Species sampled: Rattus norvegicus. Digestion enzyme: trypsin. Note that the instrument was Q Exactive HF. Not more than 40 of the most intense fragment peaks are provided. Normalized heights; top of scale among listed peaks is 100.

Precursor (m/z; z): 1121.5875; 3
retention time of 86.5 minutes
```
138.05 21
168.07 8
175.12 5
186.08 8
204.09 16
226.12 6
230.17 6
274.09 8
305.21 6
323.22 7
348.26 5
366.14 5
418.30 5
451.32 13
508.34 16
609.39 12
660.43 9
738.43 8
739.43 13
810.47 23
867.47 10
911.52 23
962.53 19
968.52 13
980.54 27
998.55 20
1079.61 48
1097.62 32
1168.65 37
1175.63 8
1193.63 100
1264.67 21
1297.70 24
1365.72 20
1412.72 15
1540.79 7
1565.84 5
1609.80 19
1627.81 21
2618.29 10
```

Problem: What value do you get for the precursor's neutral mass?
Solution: 3361.741 Da, found by subtracting 1.00728 from the m/z and multiplying the difference by 3.

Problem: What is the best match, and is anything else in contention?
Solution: (tmtpro)-LSSFATSVAEDQSVASLTAPQTEETGK(tmtpro) - very high

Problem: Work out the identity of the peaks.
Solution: 226.12 int PQ, 305.21 cleaved tag, 418.30 b1, 451.32 y1, 508.34 y2, 609.39 y3, 738.43 y4, 739.43 b4, 810.47 b5, 867.47 y5, 911.52 b6, 968.52 y6, 980.54 b7-H2O, 998.55 b7, 1079.61 b8-H2O, 1097.62 b8, 1168.65 b9, 1175.63 y8-H2O, 1193.63 y8, 1264.67 y9, 1297.70 b10, 1365.72 y10, 1412.72 b11, 1540.79 b12, 1565.84 y12, 1609.80 b13-H2O, 1627.81 b13

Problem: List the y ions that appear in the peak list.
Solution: y1, y2, y3, y4, y5, y6, y8, y9, y10 and y12.

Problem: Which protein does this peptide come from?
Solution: Microtubule-associated protein 1A (Map1a, P34926), residues 836 to 862; the same sequence is also encoded elsewhere (other genes: 1).

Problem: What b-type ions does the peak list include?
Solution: b1, b4, b5, b6, b7, b8, b9, b10, b11, b12 and b13.

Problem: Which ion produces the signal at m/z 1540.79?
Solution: m/z 1540.79, ion b12, the first 12 residues (LSSFATSVAEDQ), charge 1+.